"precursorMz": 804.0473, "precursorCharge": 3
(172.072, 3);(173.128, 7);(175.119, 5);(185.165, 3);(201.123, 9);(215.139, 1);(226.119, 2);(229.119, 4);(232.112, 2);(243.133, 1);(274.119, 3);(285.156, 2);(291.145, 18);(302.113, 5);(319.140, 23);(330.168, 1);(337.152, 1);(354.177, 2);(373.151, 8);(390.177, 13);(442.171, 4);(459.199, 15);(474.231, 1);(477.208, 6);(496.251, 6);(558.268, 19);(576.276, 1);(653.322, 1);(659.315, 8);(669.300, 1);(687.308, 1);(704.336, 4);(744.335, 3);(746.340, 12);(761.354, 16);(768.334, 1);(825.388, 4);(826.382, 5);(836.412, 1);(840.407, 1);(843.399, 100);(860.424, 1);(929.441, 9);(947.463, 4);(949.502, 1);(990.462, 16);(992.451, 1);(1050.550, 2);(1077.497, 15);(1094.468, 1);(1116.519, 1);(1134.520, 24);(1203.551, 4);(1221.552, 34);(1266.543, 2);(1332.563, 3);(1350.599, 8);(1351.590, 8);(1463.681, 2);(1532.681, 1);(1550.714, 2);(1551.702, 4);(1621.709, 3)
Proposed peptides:
* [Carbamidomethyl]-NFASVQGVSLESGSFPSYSAYR - 85%
Molecular formula: C107H156N28O36; Matched intensity: 87%; Backbone bonds with an ion: 19 of 21; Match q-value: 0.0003; From protein: Collagen alpha-1(XII) chain (Col12a1, Q60847); Location: 2535-2556; Protein's organism: Mus musculus; Precursor neutral mass: 2409.120 Da
Explained peaks:
b1: 172.072
int. SL-CO: 173.128
y1: 175.119
int. SL: 201.123
int. LE-CO: 215.139
int. LE: 243.133
int. VQG: 285.156
a2: 291.145
b2-NH3: 302.113
b2: 319.140
int. SLE: 330.168
b3-NH3: 373.151
b3: 390.177
b4-H2O: 459.199
b4: 477.208
y4: 496.251
b5-H2O: 558.268
b5: 576.276
y5: 659.315
b6-NH3: 687.308
b6: 704.336
b7-NH3: 744.335
y6: 746.340
b7: 761.354
y15²⁺: 825.388
y7: 843.399
b8: 860.424
b9-H2O: 929.441
b9: 947.463
y8: 990.462
y9: 1077.497
y10-H2O: 1116.519
y10: 1134.520
y11-H2O: 1203.551
y11: 1221.552
y12: 1350.599
y13: 1463.681
y14: 1550.714

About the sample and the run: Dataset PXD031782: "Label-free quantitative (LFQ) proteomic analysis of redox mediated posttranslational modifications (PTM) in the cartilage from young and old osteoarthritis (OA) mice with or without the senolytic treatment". Sampled organism(s): Mus musculus. Peptides were generated by digestion with trypsin. The experiment used Q Exactive HF as its mass spectrometer.